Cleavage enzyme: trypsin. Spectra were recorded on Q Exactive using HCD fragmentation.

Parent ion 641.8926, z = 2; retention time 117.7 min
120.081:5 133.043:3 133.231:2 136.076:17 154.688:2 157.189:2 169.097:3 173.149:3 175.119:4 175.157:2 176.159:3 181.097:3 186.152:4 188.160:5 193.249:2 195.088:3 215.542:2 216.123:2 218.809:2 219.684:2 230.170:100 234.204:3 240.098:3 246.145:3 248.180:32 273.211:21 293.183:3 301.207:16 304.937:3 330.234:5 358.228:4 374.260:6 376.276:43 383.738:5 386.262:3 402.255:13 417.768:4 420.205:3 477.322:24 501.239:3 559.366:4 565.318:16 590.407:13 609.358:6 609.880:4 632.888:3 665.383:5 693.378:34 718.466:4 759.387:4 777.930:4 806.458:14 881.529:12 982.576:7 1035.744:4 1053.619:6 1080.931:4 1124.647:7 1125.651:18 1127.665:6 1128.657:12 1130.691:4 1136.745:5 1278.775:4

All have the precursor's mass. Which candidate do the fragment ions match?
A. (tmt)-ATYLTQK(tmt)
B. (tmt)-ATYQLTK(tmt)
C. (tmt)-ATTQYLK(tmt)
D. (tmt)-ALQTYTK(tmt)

B, peptide (tmt)-ATYQLTK(tmt).

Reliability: secure, 99%
What each peak is: 230.170 (tag ion), 376.276 (y1), 693.378 (b4), 477.322 (y2), 273.211 (a1), 136.076 (imm. Y), 301.207 (b1), 565.318 (b3), 806.458 (b5), 590.407 (y3), 402.255 (b2), 881.529 (y5), 982.576 (y6), 374.260 (a2), 665.383 (a4), 718.466 (y4), 632.888 (parent-H2O(2+))